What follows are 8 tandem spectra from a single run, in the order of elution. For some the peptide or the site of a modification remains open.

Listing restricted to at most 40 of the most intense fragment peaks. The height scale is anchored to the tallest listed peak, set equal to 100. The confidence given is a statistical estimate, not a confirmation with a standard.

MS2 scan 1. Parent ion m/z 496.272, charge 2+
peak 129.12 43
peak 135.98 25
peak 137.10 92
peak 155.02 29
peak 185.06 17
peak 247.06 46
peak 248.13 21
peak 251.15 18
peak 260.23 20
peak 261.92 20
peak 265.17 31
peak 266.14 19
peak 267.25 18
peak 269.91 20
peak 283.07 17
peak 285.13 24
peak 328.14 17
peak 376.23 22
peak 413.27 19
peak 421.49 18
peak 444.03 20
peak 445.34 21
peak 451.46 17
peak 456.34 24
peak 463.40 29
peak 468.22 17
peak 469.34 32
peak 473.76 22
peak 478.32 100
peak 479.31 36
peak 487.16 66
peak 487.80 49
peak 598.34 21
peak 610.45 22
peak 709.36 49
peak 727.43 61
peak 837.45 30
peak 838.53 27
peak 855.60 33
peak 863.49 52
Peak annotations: 155.02 is y1, 283.07 is y2, 469.34 is y4, 598.34 is y5, 727.43 is y6, 855.60 is y7, 265.17 is b2, 610.45 is b5, 709.36 is b6, 837.45 is b7, 137.10 is y1-H2O, 376.23 is b3-H2O, 487.16 is p-H2O++
Assignment: K(+8)QEESVQK(+8)
Match probability: 0.99
Residues the ladder does not order: none

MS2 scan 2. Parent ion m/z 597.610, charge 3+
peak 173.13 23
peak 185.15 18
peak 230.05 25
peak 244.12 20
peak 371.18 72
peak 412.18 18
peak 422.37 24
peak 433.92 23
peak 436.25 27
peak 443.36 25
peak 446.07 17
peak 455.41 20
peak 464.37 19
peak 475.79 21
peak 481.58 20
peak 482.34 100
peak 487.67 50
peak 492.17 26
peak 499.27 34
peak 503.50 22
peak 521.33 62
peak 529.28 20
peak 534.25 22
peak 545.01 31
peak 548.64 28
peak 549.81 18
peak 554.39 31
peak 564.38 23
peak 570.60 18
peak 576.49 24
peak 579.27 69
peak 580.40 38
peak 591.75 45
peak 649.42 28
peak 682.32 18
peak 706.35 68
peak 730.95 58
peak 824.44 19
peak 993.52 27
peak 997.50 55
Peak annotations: 521.33 is y5, 649.42 is y7, 706.35 is y8, 422.37 is y9++, 997.50 is y11, 499.27 is y11++, 436.25 is y14+++, 682.32 is y15++, 455.41 is y15+++, 730.95 is y16++, 487.67 is y16+++, 230.05 is b2, 446.07 is b9++, 576.49 is y13-H2O++, 534.25 is b11-H2O++, 591.75 is p-H2O+++
Assignment: (cam)-GDTPGHATPGHGGATSSAR
Match probability: 0.70
Close rivals: GD(cam)TPGHATPGHGGATSSAR, 0.05; another sequence or form, 0.25
The fragments leave the site open.

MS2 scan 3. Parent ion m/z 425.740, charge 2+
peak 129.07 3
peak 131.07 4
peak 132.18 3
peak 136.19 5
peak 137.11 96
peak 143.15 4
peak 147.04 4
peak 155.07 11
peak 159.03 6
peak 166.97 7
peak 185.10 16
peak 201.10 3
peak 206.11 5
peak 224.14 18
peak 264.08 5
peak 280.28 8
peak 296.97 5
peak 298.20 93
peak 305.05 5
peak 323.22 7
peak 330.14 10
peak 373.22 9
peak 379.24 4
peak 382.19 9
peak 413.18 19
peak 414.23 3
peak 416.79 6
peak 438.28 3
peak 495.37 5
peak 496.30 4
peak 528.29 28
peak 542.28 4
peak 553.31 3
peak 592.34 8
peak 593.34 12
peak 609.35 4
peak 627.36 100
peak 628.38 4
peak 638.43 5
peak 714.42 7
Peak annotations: 185.10 is y1, 298.20 is y2, 413.18 is y3, 528.29 is y4, 627.36 is y5, 382.19 is y6++, 224.14 is b2, 323.22 is b3, 438.28 is b4, 553.31 is b5, 280.28 is y2-H2O, 609.35 is y5-H2O, 373.22 is y6-H2O++, 206.11 is b2-H2O, 416.79 is p-H2O++, 414.23 is y3 isotope, 628.38 is y5 isotope
Assignment: SK(+8)VDDLR(+10)
Match probability: 0.99
Residues the ladder does not order: none

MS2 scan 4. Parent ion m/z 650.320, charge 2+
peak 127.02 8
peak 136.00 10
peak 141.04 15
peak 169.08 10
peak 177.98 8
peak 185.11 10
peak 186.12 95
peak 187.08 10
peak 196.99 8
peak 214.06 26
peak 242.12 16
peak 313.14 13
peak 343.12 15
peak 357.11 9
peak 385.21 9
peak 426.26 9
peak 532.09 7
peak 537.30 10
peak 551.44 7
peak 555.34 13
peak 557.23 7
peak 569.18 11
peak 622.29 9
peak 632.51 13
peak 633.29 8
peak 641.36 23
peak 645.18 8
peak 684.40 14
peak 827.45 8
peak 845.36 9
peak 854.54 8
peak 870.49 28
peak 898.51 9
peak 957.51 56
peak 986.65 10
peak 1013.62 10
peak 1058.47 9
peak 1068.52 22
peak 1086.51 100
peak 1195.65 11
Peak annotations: 185.11 is y1, 569.18 is y5, 898.51 is y9, 1058.47 is y10, 242.12 is b2, 551.44 is y5-H2O, 385.21 is b3-NH3, 214.06 is a2, 845.36 is a9, 641.36 is p-H2O++
Assignment: QLC(cam)GGSQAAIER(+10)
Match probability: 0.70
Close rivals: another sequence or form, 0.30

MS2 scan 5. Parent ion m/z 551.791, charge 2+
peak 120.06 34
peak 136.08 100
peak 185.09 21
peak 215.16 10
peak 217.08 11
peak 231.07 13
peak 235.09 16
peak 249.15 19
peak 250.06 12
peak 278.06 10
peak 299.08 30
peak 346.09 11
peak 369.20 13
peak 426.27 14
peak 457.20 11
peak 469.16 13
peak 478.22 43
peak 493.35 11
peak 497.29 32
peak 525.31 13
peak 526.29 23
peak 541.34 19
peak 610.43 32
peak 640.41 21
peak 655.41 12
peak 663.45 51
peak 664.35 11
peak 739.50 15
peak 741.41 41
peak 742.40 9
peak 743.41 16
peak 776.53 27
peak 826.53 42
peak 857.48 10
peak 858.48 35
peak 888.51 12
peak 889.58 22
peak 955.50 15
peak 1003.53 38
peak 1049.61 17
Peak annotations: 185.09 is y1, 369.20 is y3, 497.29 is y4, 610.43 is y5, 739.50 is y6, 826.53 is y7, 493.35 is b4, 955.50 is y8-H2O, 346.09 is b3-H2O, 249.15 is a2, 120.06 is imm. F
Assignment: EFSEIQLAR(+10)
Match probability: 0.98
Residues the ladder does not order: E1-F2, L7-A8

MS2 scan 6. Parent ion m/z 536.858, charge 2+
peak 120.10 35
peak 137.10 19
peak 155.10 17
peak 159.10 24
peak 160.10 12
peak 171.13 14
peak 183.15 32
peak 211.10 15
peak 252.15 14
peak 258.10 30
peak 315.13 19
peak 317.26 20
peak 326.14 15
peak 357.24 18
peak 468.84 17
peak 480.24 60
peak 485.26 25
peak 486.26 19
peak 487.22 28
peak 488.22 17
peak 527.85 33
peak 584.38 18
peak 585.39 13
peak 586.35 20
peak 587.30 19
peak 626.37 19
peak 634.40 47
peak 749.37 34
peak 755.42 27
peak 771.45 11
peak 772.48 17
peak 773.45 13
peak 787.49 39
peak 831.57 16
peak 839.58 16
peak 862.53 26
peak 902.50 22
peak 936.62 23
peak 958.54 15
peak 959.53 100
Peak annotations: 155.10 is y1, 252.15 is y2, 839.58 is y7, 936.62 is y8, 468.84 is y8++, 137.10 is y1-H2O, 527.85 is p-H2O++, 120.10 is imm. F
Assignment: K(+8)PLIIFTPK(+8)
Match probability: 0.40
Close rivals: another sequence or form, 0.60

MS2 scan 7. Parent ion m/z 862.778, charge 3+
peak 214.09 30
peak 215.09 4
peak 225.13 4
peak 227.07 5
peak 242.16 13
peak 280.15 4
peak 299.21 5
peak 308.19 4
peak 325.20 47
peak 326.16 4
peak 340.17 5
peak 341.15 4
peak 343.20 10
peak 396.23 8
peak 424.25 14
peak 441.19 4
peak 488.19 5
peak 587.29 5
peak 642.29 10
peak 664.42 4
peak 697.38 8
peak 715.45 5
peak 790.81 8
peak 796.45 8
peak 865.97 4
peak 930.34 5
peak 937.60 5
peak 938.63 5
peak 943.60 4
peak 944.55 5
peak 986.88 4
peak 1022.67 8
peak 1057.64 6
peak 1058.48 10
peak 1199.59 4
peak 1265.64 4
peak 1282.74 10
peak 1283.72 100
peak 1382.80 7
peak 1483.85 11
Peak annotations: 664.42 is y6, 865.97 is y15++, 1022.67 is y18++, 790.81 is y21+++, 1199.59 is b11, 715.45 is b13++, 280.15 is y2-H2O
Assignment: SEPTQALELTEDDIK(+8)EDGIVPLR(+10)
Match probability: 0.65
Close rivals: another sequence or form, 0.35

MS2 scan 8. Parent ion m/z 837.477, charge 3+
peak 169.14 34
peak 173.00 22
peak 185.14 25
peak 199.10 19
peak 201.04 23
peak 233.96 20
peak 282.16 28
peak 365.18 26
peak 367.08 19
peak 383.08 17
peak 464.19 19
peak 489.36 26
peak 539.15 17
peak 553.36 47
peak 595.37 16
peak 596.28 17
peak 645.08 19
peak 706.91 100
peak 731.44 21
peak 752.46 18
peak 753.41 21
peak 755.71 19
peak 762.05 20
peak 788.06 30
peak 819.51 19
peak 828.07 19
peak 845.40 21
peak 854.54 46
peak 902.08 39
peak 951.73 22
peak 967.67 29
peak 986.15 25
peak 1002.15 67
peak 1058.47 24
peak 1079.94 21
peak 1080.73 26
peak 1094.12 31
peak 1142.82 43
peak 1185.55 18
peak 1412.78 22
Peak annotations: 185.14 is y1, 553.36 is y5, 753.41 is y7, 854.54 is y8, 967.67 is y9, 731.44 is y13++, 788.06 is y14++, 845.40 is y15++, 902.08 is y16++, 951.73 is y17++, 1002.15 is y18++, 1058.47 is y19++, 1094.12 is y20++, 1142.82 is y21++
Assignment: LLPALTVLDIHDNQLTSLPSAIR(+10)
Match probability: 0.99
Residues the ladder does not order: H11-Q14, S17-L18, P19-I22

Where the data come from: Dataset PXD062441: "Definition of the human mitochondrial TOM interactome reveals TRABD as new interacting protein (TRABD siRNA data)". The sample derives from Homo sapiens. The study maps the human mitochondrial TOM complex interactome and identifies TRABD as a new interactor. In this dataset, HEK293 cells were treated with TRABD siRNA or non-targeting siRNA, SILAC labelled, and lysates were mixed to measure the effect of TRABD knockdown on the cellular proteome, in four biological replicates with a label switch. Sample details: strain: HEK293 Flp-In T-REx; material: whole cell lysate; medium: SILAC DMEM high glucose with 10% dialyzed FBS; time: 72 h after siRNA transfection; silac mix: TRABD siRNA versus non-targeting siRNA. Enzyme: trypsin. How were the spectra acquired? On Orbitrap Ascend, using HCD. Fragment m/z values are accurate only to about 0.5.